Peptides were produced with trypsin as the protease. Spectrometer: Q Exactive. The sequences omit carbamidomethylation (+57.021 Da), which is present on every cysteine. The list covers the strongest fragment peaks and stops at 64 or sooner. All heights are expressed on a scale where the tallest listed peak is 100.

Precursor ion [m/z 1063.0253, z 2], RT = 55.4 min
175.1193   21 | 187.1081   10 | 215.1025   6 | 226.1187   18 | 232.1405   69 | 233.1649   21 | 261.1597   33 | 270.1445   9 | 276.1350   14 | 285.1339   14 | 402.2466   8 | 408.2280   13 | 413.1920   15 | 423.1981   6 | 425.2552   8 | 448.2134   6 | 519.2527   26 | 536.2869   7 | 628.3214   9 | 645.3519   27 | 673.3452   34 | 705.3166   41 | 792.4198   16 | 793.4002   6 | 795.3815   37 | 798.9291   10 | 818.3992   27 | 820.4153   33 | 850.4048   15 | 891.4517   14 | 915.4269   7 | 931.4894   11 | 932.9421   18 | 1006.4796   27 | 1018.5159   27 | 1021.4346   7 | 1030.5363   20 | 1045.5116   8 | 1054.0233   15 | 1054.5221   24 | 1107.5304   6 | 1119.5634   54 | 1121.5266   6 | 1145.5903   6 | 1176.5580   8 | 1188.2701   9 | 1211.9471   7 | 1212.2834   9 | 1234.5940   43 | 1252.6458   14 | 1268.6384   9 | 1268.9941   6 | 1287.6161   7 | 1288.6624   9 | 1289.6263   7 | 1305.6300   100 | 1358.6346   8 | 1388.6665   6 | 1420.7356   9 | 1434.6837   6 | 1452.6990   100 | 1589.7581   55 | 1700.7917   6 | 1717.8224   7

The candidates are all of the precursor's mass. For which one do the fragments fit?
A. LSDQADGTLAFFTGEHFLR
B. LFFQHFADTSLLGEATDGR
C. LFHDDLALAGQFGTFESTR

Answer: B

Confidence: very high
Peak annotations: 175.1193 y1; 232.1405 y2; 233.1649 a2; 261.1597 b2; 276.1350 internal FQ; 285.1339 internal HF; 408.2280 b3; 413.1920 internal FQH; 448.2134 y4; 519.2527 y5; 536.2869 b4; 645.3519 a5; 673.3452 b5; 705.3166 y7; 792.4198 a6; 795.3815 y15++; 818.3992 y8; 820.4153 b6; 850.4048 y16-H2O++; 891.4517 b7; 931.4894 y9; 932.9421 y17++; 1006.4796 b8; 1018.5159 y10; 1054.0233 precursor-H2O++; 1054.5221 precursor-H2O++ 13C; 1107.5304 b9; 1119.5634 y11; 1176.5580 b10-H2O; 1234.5940 y12; 1287.6161 y13-H2O; 1289.6263 b11-H2O; 1305.6300 y13; 1420.7356 b12; 1434.6837 y14-H2O; 1452.6990 y14; 1589.7581 y15; 1700.7917 y16-NH3; 1717.8224 y16